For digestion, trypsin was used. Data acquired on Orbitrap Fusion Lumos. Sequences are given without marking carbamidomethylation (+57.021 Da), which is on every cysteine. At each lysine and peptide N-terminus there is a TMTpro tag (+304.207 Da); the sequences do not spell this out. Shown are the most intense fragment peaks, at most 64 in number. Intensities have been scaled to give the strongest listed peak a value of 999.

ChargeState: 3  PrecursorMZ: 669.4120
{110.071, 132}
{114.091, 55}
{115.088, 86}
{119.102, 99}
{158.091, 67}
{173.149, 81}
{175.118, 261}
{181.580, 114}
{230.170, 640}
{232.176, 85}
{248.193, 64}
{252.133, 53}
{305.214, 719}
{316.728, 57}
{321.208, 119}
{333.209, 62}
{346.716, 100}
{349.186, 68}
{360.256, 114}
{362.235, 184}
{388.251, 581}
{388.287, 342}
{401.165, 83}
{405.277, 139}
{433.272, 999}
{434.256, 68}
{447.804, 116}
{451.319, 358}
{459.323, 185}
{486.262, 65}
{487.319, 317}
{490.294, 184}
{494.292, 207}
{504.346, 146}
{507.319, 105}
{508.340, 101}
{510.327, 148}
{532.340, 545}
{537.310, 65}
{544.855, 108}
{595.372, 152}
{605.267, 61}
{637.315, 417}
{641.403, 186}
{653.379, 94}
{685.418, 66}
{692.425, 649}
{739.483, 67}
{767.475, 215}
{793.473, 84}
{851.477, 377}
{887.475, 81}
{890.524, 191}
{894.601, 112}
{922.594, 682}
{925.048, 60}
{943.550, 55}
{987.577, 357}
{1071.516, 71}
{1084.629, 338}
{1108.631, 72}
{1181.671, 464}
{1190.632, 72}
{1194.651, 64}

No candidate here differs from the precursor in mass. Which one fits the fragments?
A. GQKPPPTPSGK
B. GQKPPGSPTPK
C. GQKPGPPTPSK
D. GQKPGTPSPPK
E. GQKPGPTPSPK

A. Matched b and y ions: 14 for A, 9 for B, 8 for C, 8 for D and 8 for E.

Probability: 99%
Labelled peaks: 305.214 = intact tag; 922.594 = b3; 692.425 = y4; 451.319 = y1; 987.577 = y7; 1084.629 = y8; 494.292 = y7(2+); 890.524 = y6; 362.235 = b1; 490.294 = b2; 595.372 = y3; 510.327 = b4(2+); 894.601 = a3; 508.340 = y2; 346.716 = y4(2+); 793.473 = y5